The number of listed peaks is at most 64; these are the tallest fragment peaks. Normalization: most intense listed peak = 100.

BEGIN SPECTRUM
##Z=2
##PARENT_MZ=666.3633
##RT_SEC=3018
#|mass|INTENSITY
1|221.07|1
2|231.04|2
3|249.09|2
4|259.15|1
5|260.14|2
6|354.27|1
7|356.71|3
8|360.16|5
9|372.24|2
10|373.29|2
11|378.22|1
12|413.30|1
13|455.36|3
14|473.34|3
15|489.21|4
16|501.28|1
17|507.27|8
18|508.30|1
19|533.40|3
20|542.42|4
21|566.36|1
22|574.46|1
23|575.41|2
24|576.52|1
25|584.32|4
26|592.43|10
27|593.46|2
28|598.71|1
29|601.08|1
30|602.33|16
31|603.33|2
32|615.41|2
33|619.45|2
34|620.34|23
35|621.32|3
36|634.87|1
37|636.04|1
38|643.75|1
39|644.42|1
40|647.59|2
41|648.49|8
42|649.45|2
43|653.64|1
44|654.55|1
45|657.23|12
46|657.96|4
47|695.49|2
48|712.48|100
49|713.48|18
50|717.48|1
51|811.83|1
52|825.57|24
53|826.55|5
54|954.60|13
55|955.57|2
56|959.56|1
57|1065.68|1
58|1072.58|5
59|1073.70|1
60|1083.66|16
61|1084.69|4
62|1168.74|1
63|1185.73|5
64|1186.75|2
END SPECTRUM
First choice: FTEELPNQILK
How sure: 0.99
Elemental formula: C61H98N14O19
Theoretical neutral mass: 1330.7133 Da
Matched intensity: 82%
Measured neutral mass: 1330.712 Da
Order not shown by the fragments: F1-T2, N7-Q8
Peak assignments:
231.04	b2-H2O
249.09	b2
356.71	y6 2+
360.16	b3-H2O
373.29	y3
489.21	b4-H2O
507.27	b4
508.30	b4 13C
533.40	y9-H2O 2+
542.42	y9 2+
592.43	a5
602.33	b5-H2O
615.41	y5
620.34	b5
621.32	b5 13C
657.23	p-H2O 2+
712.48	y6
713.48	y6 13C
825.57	y7
826.55	y7 13C
954.60	y8
955.57	y8 13C
1072.58	b9
1073.70	b9 13C
1083.66	y9
1084.69	y9 13C
1185.73	b10
1186.75	b10 13C

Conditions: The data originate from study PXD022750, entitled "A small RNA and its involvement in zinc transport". Species sampled: Haloferax volcanii. Sample details: strain: H66; genotype: wild type; material: cells; extract: cytosolic fraction; medium: Hv-Ca medium with uracil; time: exponential phase (OD650 0.6-0.74). Peptides were generated by digestion with trypsin. Fragmentation: CID; instrument: LTQ Orbitrap Velos. MS2 resolution: low (0.5 m/z tolerance).